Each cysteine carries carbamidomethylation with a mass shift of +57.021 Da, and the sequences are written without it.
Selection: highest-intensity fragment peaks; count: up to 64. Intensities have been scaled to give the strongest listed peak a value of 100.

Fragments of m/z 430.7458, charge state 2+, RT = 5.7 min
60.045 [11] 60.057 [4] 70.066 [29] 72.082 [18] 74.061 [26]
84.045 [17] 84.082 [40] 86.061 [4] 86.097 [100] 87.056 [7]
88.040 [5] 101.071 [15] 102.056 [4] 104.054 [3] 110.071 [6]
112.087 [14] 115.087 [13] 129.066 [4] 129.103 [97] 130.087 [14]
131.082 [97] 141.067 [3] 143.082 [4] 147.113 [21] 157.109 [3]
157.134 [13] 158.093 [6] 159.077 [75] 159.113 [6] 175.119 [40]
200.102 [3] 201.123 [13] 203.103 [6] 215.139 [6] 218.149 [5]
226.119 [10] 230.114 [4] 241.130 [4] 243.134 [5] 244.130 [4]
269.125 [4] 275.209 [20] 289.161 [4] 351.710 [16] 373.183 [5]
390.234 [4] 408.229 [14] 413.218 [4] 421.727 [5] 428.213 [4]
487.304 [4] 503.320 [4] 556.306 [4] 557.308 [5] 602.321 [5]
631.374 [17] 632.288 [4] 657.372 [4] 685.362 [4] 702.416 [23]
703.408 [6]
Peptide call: SAAGALDKK (0.99)
PTMs: none
Chemical formula: C36H65N11O13
Calculated monoisotopic mass: 859.4763 Da
Precursor error: +0.8 ppm
Explained intensity: 65%
Bonds covered: 6 of 8
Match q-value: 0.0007
Protein's organism: Mus musculus
Precursor neutral mass: 859.477 Da
Residues the ladder does not order: S1-A2, G4-A5
Annotated peaks: 60.045 [a1], 84.082 [immonium K-NH3], 86.097 [immonium L/I], 88.040 [immonium D], 101.071 [internal AG-CO], 115.087 [internal AA-CO], 129.066 [internal AG], 129.103 [y1-H2O], 130.087 [y1-NH3], 131.082 [a2], 141.067 [b2-H2O], 143.082 [internal AA], 147.113 [y1], 159.077 [b2], 200.102 [internal AAG], 230.114 [b3], 244.130 [internal DK], 269.125 [b4-H2O], 275.209 [y2], 351.710 [y7^2+], 390.234 [y3], 503.320 [y4], 631.374 [y6], 702.416 [y7]

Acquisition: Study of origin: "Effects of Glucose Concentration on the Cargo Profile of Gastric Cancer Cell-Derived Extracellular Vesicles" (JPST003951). Derived from Mus musculus. Sample details: strain: GAN-KP gastric cancer cells; material: extracellular vesicles from conditioned medium. The protease used was trypsin. Spectrometer: Q Exactive.